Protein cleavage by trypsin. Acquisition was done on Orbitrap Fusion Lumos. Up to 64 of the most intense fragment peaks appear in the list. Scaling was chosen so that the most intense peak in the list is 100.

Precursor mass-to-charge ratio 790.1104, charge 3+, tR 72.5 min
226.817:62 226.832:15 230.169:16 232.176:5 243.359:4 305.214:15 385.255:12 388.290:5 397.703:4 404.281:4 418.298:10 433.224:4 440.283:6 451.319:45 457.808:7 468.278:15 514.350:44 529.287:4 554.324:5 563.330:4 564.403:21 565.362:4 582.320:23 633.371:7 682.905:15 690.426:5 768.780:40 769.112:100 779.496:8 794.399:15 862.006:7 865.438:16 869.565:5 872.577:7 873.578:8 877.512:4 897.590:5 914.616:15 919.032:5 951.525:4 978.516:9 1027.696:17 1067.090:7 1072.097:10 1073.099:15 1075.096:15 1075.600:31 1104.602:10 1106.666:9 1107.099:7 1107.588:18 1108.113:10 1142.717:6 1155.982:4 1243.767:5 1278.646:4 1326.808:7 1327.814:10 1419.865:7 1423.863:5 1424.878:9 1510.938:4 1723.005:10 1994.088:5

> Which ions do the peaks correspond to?
whole tag: 305.214
y3: 385.255
a1: 440.283
y5++: 457.808
b1: 468.278
y6++: 514.350
a2: 554.324
b2: 582.320
p-CH4SO+++: 768.780
p-CH4SO+++ iso1: 769.112
b4: 794.399
b5: 865.438
y5-NH3: 897.590
y5: 914.616
b6: 978.516
y6: 1027.696
y7: 1142.717
y8: 1243.767
y9-CH4SO: 1326.808
y9-CH4SO iso1: 1327.814
y13-CH4SO: 1723.005

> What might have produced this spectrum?
#1 (tmtpro)-YNPDALM(ox)TDLPK(tmtpro)PLR, 99%